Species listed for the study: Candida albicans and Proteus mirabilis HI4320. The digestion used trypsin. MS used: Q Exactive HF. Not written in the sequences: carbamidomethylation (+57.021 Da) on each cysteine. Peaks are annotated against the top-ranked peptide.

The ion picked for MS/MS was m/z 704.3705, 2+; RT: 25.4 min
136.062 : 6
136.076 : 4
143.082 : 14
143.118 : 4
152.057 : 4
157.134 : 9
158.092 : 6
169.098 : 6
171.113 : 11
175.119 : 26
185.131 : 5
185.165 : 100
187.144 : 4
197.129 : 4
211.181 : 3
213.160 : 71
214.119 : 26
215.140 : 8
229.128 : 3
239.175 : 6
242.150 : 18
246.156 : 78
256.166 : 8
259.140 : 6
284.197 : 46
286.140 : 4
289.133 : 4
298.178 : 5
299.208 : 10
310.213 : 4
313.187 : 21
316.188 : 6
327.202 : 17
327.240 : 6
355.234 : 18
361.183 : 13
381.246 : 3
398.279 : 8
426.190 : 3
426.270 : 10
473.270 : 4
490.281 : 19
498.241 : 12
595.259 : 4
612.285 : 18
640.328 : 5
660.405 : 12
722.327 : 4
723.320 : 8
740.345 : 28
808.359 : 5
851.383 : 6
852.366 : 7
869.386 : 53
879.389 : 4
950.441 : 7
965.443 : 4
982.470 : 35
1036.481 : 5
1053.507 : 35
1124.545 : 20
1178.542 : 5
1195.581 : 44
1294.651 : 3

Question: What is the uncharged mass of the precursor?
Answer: That works out to 1406.726 Da: (m/z − 1.00728) × 2.

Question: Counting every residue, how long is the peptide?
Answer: It contains 13 residues.

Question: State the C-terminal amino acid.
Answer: R (arginine).

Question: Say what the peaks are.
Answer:
| m/z | ion |
|---|---|
| 175.12 | y1 +R |
| 246.16 | y2 +A |
| 361.18 | y3 +D |
| 498.24 | y4 +H |
| 612.29 | y5 +N |
| 740.35 | y6 +Q |
| 869.39 | y7 +E |
| 982.47 | y8 +I |
| 1053.51 | y9 +A |
| 1124.55 | y10 +A |
| 1195.58 | y11 +A |
| 1294.65 | y12 +V |
| 213.16 | b2 +IV |
| 284.20 | b3 +A |
| 355.23 | b4 +A |
| 426.27 | b5 +A |
| 158.09 | y1-NH3 |
| 229.13 | y2-NH3 |
| 595.26 | y5-NH3 |
| 722.33 | y6-H2O |
| 723.32 | y6-NH3 |
| 851.38 | y7-H2O |
| 852.37 | y7-NH3 |
| 426.19 | y7-H2O++ |
| 965.44 | y8-NH3 |
| 1036.48 | y9-NH3 |
| 185.17 | a2 |
| 327.24 | a4 |
| 398.28 | a5 |
| 143.08 | AA internal |
| 143.12 | VA-CO internal |
| 157.13 | AI-CO internal |
| 171.11 | VA internal |
| 185.13 | AI internal |
| 214.12 | AAA internal |
| 242.15 | VAA internal |
| 256.17 | AAI internal |
| 313.19 | VAAA internal |
| 327.20 | AAAI internal |

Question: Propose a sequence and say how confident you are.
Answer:
1. IVAAAIEQNHDAR (confidence 0.99)

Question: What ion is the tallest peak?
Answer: Peak at m/z 185.165, assigned a2: the first 2 residues (IV), charge 1+, minus CO.